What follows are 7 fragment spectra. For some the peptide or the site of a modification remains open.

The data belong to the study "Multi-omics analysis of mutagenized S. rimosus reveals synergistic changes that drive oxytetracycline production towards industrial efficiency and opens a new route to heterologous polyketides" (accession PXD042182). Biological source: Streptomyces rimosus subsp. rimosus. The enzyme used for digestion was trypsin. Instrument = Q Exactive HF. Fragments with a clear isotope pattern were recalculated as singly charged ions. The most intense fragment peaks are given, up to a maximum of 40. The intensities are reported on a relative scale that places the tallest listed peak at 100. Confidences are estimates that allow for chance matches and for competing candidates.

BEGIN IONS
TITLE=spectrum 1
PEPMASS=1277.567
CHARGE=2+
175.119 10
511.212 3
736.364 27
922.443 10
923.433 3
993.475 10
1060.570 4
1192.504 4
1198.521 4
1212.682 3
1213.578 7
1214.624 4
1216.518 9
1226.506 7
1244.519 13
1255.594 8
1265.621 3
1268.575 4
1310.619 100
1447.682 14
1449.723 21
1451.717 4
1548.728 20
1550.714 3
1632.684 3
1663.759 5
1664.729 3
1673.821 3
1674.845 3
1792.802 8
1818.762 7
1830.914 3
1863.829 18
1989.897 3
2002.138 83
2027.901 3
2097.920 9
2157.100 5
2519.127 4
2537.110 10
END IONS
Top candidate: AVGNDAYAEDTHPGYAWPTYAER 0.99
Calculated monoisotopic mass: 2553.1197 Da | Explained intensity: 62% | Order taken from the database: A1-V2, G3-D5, A6-Y7, G14-Y15, P18-E22
Explained peaks: 175.119 -> y1; 736.364 -> y6; 922.443 -> y7; 993.475 -> y8; 1213.578 -> y10; 1310.619 -> y11; 1447.682 -> y12; 1548.728 -> y13; 1663.759 -> y14; 1792.802 -> y15; 1863.829 -> y16; 2097.920 -> y18; 1192.504 -> y21 2+; 1244.519 -> b12; 1632.684 -> b16; 1818.762 -> b17; 511.212 -> b6-NH3; 1226.506 -> b12-H2O; 1216.518 -> a12; 1268.575 -> precursor-H2O 2+

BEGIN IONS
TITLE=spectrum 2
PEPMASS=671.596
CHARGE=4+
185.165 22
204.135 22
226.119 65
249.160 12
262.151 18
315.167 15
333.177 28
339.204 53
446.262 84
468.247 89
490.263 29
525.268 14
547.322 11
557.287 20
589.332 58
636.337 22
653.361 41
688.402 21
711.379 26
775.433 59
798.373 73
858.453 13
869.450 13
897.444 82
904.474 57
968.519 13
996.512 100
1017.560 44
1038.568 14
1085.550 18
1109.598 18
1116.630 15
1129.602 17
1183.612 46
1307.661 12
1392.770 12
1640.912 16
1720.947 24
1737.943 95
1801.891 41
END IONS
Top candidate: KLTIWGNHSATQYPDIFHAEVAGK 0.60
Explained peaks: 204.135 -> y2; 711.379 -> y7; 858.453 -> y8; 1183.612 -> y11; 557.287 -> y6-NH3; 904.474 -> b16-H2O 2+

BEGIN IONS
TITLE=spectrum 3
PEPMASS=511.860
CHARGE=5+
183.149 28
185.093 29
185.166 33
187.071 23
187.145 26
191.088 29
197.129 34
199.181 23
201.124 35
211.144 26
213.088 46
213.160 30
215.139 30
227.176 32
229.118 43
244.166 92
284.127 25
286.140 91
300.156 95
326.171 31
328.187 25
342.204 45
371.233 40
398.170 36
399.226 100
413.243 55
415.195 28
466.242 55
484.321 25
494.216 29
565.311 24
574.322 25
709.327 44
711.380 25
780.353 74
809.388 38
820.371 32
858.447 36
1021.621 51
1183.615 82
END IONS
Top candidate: LTIWGNHSATQYPDIFHAEVAGK 0.60
Explained peaks: 574.322 -> y6; 711.380 -> y7; 858.447 -> y8; 1183.615 -> y11; 215.139 -> b2; 197.129 -> b2-H2O; 187.145 -> a2

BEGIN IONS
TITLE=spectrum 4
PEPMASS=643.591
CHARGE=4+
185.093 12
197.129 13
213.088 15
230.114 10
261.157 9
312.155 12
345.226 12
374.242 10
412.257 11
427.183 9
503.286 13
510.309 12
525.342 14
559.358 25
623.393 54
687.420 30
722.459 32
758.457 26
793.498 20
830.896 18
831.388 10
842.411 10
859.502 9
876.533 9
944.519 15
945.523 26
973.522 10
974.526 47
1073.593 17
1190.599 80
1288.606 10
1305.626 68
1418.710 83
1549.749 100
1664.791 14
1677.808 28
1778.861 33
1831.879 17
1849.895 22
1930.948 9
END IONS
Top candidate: NAKPVIVATQMLDSMIENSRPTR 0.90
Calculated monoisotopic mass: 2570.3309 Da | Explained intensity: 66% | Order taken from the database: N1-V5, S14-R23
Explained peaks: 1190.599 -> y10; 1305.626 -> y11; 1418.710 -> y12; 1549.749 -> y13; 1677.808 -> y14; 1778.861 -> y15; 1849.895 -> y16; 510.309 -> b5; 623.393 -> b6; 722.459 -> b7; 793.498 -> b8; 842.411 -> y7-NH3; 1288.606 -> y11-NH3; 830.896 -> y14-NH3 2+; 1831.879 -> y16-H2O; 1930.948 -> y17-H2O; 876.533 -> b9-H2O; 503.286 -> b10-NH3 2+; 197.129 -> int PV; 230.114 -> int TQ

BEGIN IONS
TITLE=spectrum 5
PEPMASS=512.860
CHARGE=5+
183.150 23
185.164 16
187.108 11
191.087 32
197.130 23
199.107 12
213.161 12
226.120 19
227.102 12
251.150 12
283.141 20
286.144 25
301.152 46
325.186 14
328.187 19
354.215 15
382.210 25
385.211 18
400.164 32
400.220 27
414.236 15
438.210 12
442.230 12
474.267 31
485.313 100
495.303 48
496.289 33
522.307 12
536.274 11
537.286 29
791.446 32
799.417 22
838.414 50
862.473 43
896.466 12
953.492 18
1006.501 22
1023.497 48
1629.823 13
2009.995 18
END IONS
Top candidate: LTGHAAPEVFHTNEGHAGFLGLER 0.60
Explained peaks: 474.267 -> y4; 791.446 -> y7; 862.473 -> y8; 2009.995 -> y18; 400.220 -> y3-NH3; 197.130 -> b2-H2O

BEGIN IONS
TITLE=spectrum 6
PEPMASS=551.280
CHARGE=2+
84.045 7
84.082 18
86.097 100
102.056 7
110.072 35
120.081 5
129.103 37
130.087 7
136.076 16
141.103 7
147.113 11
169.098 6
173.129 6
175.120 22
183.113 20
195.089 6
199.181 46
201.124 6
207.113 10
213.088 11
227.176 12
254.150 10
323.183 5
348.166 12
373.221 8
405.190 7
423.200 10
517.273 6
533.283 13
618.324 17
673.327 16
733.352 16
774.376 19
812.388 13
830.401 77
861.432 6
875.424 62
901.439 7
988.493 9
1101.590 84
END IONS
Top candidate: LSAPDTSSPAR 0.99
Calculated monoisotopic mass: 1100.5462 Da | Explained intensity: 38% | Order taken from the database: L1-S2, S7-A10
Explained peaks: 175.120 -> y1; 517.273 -> y5; 618.324 -> y6; 733.352 -> y7; 830.401 -> y8; 901.439 -> y9; 201.124 -> b2; 812.388 -> y8-H2O; 183.113 -> b2-H2O; 254.150 -> b3-H2O; 173.129 -> a2; 86.097 -> immonium L/I

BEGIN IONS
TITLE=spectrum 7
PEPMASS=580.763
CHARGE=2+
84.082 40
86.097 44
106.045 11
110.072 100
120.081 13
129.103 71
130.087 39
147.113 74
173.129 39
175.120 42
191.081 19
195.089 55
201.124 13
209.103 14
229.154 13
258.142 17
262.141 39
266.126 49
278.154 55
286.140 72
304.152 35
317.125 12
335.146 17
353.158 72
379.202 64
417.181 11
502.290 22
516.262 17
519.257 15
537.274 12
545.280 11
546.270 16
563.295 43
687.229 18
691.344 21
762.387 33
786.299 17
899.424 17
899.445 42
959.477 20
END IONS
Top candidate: C(+57.02)THAGC(+57.02)VLDK 0.99
Calculated monoisotopic mass: 1159.5114 Da | Explained intensity: 44% | Order taken from the database: C1-T2, G5-C6
Explained peaks: 147.113 -> y1; 262.141 -> y2; 691.344 -> y6; 762.387 -> y7; 899.445 -> y8; 687.229 -> b6; 786.299 -> b7; 129.103 -> y1-H2O; 130.087 -> y1-NH3; 266.126 -> int HAG; 84.082 -> immonium K-NH3; 86.097 -> immonium L/I; 110.072 -> immonium H